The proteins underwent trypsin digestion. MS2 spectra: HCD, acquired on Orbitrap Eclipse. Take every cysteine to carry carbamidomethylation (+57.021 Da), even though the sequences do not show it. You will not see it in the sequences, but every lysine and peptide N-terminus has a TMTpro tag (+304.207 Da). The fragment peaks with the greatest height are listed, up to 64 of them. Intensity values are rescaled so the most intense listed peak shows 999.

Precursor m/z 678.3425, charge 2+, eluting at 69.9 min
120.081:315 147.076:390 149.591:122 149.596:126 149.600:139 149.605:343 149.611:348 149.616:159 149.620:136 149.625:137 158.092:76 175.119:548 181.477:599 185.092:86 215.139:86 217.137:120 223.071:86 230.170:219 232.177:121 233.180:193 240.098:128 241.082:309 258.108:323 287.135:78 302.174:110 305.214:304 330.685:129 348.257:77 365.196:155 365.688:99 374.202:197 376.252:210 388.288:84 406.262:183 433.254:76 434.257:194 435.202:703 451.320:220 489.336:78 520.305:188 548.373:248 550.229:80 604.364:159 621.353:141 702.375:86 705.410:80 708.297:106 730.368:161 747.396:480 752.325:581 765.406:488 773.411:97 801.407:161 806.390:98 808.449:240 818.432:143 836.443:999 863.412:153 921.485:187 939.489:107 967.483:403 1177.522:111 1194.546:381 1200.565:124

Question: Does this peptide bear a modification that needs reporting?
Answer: No modifications to list.

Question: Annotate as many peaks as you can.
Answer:
- 158.092: y1-NH3
- 175.119: y1
- 287.135: y2-NH3
- 305.214: tag ion
- 348.257: a1
- 376.252: b1
- 435.202: y3
- 489.336: b2
- 550.229: y4
- 604.364: b3
- 705.410: b4
- 752.325: y6
- 921.485: b6

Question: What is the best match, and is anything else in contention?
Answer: ALDTTDMER [confident]

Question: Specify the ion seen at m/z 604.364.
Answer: That's b3 at m/z 604.364, in other words the first 3 residues (ALD), charge 1+.